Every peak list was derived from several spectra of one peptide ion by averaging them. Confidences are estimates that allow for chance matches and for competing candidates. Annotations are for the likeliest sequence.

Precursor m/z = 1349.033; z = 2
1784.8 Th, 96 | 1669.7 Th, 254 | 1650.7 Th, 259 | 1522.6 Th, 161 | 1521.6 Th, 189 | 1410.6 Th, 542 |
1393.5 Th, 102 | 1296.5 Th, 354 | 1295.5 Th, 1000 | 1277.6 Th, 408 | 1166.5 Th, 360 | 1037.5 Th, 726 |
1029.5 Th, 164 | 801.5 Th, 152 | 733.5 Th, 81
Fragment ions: [(1295.5, "y11"), (1037.5, "y9"), (1410.6, "y12"), (1277.6, "y11-18"), (1166.5, "y10"), (1296.5, "y11 isotope"), (1650.7, "y14-18"), (1521.6, "y13-18"), (1029.5, "b9"), (1393.5, "y12-17"), (733.5, "y6-18")]
Possible identities:
1. NNDVDDINEEEDEEGNDEDTMKK - 60%

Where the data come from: Organism: Plasmodium falciparum. Fragmentation method: CID. Expect fragment mass errors of up to 0.5 m/z.